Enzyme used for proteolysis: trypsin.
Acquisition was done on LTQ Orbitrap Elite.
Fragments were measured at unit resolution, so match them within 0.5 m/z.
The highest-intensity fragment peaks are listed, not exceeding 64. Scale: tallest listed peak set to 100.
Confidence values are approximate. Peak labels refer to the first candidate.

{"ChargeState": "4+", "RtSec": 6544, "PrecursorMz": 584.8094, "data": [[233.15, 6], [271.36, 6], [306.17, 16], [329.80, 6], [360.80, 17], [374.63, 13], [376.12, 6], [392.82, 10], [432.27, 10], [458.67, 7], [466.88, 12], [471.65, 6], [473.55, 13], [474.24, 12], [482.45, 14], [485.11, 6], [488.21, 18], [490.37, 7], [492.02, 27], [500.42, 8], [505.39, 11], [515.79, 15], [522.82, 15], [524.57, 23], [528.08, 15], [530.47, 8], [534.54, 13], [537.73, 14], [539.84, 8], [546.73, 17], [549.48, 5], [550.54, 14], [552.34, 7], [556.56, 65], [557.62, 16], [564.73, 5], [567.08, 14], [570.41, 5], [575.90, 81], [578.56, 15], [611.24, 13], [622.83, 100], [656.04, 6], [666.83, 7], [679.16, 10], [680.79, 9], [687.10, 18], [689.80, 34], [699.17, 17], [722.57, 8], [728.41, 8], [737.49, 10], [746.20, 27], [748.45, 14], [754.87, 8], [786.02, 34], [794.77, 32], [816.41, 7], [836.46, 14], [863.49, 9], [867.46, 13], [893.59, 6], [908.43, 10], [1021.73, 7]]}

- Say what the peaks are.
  {"y4": 490.37, "y9++": 522.82, "y11++": 622.83, "y12++": 687.10, "y13++": 737.49, "y14++": 794.77, "y14+++": 530.47, "b4": 488.21, "b6": 748.45, "b6++": 374.63, "b7": 863.49, "b7++": 432.27, "b9++": 546.73, "y10-H2O++": 570.41, "y13-H2O++": 728.41, "y14-H2O++": 786.02}

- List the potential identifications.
  TRETPYDTQSLQNALKETLK (99%)

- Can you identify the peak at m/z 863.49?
  Peak at m/z 863.49, assigned b7: the first 7 residues (TRETPYD), charge 1+.

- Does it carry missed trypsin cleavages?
  The enzyme failed to cut after R2 and K16, giving a count of 2.

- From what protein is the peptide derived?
  Epithelial cell adhesion molecule (A0A8C0SCE1), residues 378 to 397; it is shared, with other genes numbering 1.

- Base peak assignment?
  The signal at m/z 622.83 corresponds to y11++, namely the last 11 residues (SLQNALKETLK), charge 2+.